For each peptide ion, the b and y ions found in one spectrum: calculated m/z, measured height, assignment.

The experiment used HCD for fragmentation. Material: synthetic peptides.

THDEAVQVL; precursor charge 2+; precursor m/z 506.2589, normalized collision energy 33
132.1019 ... 0.33 [y1]; 231.1703 ... 0.53 [y2]
239.1139 ... 0.21 [b2]; 277.6139 ... 0.02 [b5++]
327.1481 ... 0.10 [b6++]; 354.1408 ... 0.11 [b3]
391.1774 ... 0.02 [b7++]; 483.1834 ... 0.19 [b4]
554.2205 ... 1.00 [b5]; 653.2889 ... 0.98 [b6]
781.3475 ... 0.64 [b7]; 880.4159 ... 0.10 [b8]

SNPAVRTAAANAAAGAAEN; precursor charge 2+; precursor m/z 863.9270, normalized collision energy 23
202.0822 ... 0.09 [b2]; 333.1405 ... 0.36 [y3]
370.1721 ... 0.13 [b4]; 404.1776 ... 0.13 [y4]
461.1991 ... 0.53 [y5]; 469.2405 ... 0.06 [b5]
527.2755 ... 0.04 [b11++]; 532.2361 ... 0.77 [y6]
562.7940 ... 0.15 [b12++]; 598.3126 ... 0.26 [b13++]
603.2733 ... 0.34 [y7]; 625.3416 ... 0.21 [b6]
633.8311 ... 0.26 [b14++]; 662.3419 ... 0.53 [b15++]
674.3104 ... 0.19 [y8]; 697.8604 ... 0.53 [b16++]
726.3893 ... 0.11 [b7]; 763.3895 ... 0.96 [y17++]
788.3533 ... 0.17 [y9]; 797.4265 ... 0.38 [b8]
820.4109 ... 0.19 [y18++]; 859.3904 ... 0.19 [y10]
868.4636 ... 0.38 [b9]; 930.4276 ... 0.13 [y11]
939.5007 ... 0.51 [b10]; 1001.4647 ... 0.06 [y12]
1053.5436 ... 0.32 [b11]; 1102.5123 ... 0.04 [y13]
1124.5807 ... 0.47 [b12]; 1195.6178 ... 1.00 [b13]
1258.6134 ... 0.11 [y14]; 1266.6549 ... 0.92 [b14]
1323.6764 ... 0.19 [b15]; 1357.6819 ... 0.04 [y15]
1394.7135 ... 0.34 [b16]

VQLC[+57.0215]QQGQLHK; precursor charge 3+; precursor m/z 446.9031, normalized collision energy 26
147.1128 ... 0.11 [y1]; 228.1343 ... 0.33 [b2]
284.1717 ... 0.09 [y2]; 341.2183 ... 0.04 [b3]
397.2558 ... 0.07 [y3]; 419.7301 ... 0.04 [y7++]
499.7455 ... 0.35 [y8++]; 501.2490 ... 0.02 [b4]
525.3143 ... 0.03 [y4]; 556.2875 ... 1.00 [y9++]
582.3358 ... 0.24 [y5]; 620.3168 ... 0.26 [y10++]
710.3944 ... 0.10 [y6]; 838.4530 ... 0.12 [y7]
998.4836 ... 0.04 [y8]

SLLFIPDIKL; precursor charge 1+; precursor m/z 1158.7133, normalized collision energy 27
201.1234 ... 0.03 [b2]; 260.1969 ... 0.07 [y2]
314.2074 ... 0.23 [b3]; 373.2809 ... 0.11 [y3]
461.2758 ... 0.36 [b4]; 574.3599 ... 0.19 [b5]
585.3607 ... 1.00 [y5]; 671.4127 ... 0.01 [b6]
698.4447 ... 0.10 [y6]; 786.4396 ... 0.08 [b7]
845.5131 ... 0.07 [y7]; 899.5237 ... 0.08 [b8]
958.5972 ... 0.04 [y8]

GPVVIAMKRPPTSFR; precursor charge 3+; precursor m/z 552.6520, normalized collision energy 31
155.0815 ... 0.26 [b2]; 175.1190 ... 0.06 [y1]
254.1499 ... 0.28 [b3]; 352.6899 ... 0.01 [y6++]
353.2183 ... 0.12 [b4]; 430.7405 ... 0.03 [y7++]
466.3024 ... 0.03 [b5]; 476.7917 ... 0.02 [b9++]
494.7880 ... 0.05 [y8++]; 560.3082 ... 0.16 [y9++]
595.8268 ... 0.68 [y10++]; 652.3688 ... 1.00 [y11++]
701.9030 ... 0.85 [y12++]; 704.3726 ... 0.07 [y6]
751.4372 ... 0.33 [y13++]